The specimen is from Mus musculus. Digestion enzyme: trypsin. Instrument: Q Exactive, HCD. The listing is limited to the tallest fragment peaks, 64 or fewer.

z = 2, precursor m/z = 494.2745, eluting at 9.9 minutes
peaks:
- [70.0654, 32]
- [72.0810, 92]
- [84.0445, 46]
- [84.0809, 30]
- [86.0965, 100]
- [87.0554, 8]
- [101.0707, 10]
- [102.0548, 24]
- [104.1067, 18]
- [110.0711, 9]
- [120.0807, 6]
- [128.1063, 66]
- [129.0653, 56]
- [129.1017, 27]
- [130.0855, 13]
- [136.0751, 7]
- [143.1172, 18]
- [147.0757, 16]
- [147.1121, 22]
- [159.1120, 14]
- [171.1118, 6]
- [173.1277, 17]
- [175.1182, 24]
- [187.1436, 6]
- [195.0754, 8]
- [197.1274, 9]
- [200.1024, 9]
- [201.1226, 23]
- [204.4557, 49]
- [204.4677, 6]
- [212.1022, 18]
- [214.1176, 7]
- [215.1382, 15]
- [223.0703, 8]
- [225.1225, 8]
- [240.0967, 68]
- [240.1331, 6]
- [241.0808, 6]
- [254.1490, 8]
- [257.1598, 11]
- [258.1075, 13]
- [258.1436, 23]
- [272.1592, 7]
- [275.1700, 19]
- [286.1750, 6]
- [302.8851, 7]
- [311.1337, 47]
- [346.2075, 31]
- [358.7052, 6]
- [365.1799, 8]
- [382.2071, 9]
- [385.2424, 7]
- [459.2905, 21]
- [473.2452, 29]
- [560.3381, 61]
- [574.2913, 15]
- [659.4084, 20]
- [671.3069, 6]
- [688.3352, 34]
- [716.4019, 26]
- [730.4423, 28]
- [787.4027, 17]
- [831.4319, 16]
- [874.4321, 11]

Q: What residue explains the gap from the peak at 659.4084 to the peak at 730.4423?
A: The observed gap, 71.0339, agrees with the residue mass of alanine (A), 71.0371.

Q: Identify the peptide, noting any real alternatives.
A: EQAVTLAQK (confidence 99%)

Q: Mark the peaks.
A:
- 72.0810: imm V
- 84.0445: imm E-H2O
- 84.0809: imm K-NH3
- 86.0965: imm L/I
- 101.0707: imm Q
- 102.0548: a1
- 129.1017: y1-H2O
- 130.0855: y1-NH3
- 143.1172: internal AV-CO
- 147.1121: y1
- 171.1118: internal AV
- 173.1277: internal VT-CO
- 187.1436: internal TL-CO
- 197.1274: internal TL-H2O
- 200.1024: internal QA
- 201.1226: internal VT
- 215.1382: internal TL
- 240.0967: b2-H2O
- 241.0808: b2-NH3
- 257.1598: y2-H2O
- 258.1075: b2
- 258.1436: y2-NH3
- 272.1592: y5-NH3++
- 275.1700: y2
- 286.1750: internal TLA
- 311.1337: b3-H2O
- 346.2075: y3
- 385.2424: internal AVTL
- 459.2905: y4
- 560.3381: y5
- 659.4084: y6
- 730.4423: y7

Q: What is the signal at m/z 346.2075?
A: m/z 346.2075 is assigned as y3, that is, the last 3 residues (AQK), charge 1+.

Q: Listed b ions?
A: b2.